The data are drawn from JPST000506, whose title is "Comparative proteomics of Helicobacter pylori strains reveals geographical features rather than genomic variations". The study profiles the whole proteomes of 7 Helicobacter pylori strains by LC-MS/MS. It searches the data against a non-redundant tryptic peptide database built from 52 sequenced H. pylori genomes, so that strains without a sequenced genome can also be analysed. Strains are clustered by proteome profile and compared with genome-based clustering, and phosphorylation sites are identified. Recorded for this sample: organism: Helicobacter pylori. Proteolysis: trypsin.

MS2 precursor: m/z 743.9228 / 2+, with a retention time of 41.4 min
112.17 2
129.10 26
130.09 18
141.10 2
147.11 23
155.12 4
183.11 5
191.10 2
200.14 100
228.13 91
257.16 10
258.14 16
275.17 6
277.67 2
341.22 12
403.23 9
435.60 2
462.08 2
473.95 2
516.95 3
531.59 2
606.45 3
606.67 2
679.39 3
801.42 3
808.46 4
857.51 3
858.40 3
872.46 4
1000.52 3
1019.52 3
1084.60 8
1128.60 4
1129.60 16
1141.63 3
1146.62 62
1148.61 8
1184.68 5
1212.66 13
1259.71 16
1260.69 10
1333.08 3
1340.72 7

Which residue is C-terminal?
Residue: lysine (K).

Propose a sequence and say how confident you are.
NIIPVRDYLGAQK (0.99)

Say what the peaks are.
129.10 [y1-H2O]; 130.09 [y1-NH3]; 147.11 [y1]; 200.14 [a2]; 228.13 [b2]; 257.16 [y2-H2O]; 258.14 [y2-NH3]; 275.17 [y2]; 341.22 [b3]; 403.23 [y4]; 808.46 [b7]; 1084.60 [b9]; 1128.60 [y10-H2O]; 1129.60 [y10-NH3]; 1141.63 [b10]; 1146.62 [y10]; 1184.68 [a11]; 1212.66 [b11]; 1259.71 [y11]; 1340.72 [b12]

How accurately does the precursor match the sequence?
With a calculated m/z of 743.9225, the error comes to +0.5 ppm.

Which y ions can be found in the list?
y1, y2, y4, y10 and y11.